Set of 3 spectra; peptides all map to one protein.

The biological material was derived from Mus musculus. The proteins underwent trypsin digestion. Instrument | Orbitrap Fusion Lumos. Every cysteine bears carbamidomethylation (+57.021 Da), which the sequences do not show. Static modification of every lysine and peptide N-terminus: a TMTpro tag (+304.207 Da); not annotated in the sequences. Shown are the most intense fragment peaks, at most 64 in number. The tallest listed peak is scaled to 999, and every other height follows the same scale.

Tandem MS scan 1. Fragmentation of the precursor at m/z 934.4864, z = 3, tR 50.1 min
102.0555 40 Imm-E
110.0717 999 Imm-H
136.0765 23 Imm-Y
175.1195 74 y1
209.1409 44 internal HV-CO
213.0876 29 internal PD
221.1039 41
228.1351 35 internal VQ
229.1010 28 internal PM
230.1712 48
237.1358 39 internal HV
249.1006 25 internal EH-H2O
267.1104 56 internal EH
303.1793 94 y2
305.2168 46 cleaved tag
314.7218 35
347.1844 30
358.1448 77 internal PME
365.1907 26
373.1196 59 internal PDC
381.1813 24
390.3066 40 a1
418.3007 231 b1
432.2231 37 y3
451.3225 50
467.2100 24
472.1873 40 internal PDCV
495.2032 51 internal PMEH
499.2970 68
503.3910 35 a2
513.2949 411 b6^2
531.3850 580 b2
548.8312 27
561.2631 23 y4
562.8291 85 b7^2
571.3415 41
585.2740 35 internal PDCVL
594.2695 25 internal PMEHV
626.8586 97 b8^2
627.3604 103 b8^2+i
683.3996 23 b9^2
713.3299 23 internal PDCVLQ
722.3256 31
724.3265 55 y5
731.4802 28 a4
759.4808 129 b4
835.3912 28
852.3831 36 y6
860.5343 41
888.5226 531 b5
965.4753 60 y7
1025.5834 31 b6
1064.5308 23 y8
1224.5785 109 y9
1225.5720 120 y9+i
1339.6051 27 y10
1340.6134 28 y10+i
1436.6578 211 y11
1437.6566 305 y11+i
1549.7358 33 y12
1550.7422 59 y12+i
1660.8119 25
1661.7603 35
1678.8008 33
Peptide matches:
1. LIPMEHVQLPDCVLQYEEQR | almost certain, 99%

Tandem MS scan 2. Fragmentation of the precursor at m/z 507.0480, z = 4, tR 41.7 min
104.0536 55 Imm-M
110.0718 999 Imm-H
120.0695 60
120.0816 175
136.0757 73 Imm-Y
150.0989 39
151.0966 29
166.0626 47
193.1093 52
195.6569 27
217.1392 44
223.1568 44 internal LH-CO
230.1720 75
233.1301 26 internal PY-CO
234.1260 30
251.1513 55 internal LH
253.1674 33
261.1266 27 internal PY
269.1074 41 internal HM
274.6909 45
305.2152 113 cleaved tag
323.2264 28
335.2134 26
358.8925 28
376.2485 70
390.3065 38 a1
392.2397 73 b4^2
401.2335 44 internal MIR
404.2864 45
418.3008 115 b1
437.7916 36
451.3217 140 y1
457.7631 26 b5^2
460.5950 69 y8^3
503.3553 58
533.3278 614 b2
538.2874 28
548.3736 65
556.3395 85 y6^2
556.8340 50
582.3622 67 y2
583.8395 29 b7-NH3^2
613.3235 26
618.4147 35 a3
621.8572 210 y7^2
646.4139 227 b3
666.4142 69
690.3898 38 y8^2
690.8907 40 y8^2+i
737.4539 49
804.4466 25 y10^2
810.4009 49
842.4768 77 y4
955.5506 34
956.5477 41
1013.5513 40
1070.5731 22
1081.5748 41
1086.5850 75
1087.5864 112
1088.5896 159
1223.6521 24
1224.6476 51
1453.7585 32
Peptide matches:
1. IDLHMIRPYMK | almost certain, 99%

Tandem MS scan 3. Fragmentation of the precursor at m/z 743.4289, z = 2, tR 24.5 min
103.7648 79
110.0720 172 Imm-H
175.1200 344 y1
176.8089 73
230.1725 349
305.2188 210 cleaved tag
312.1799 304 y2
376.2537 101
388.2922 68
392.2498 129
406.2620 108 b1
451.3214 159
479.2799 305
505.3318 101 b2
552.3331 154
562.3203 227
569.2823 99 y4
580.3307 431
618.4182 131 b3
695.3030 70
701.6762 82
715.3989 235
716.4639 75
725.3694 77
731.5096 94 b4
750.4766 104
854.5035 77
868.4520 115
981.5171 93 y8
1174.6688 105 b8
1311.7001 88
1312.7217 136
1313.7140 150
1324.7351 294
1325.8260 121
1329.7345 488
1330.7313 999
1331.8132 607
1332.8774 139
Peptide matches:
1. TVIIGEQEHR | highly likely, 90%

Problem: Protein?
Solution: Caytaxin (Atcay, Q8BHE3).

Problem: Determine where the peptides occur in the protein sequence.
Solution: TVIIGEQEHR (156-165), IDLHMIRPYMK (166-176), LIPMEHVQLPDCVLQYEEQR (308-327).

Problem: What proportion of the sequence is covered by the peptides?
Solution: A total of 41 of 372 residues (11%).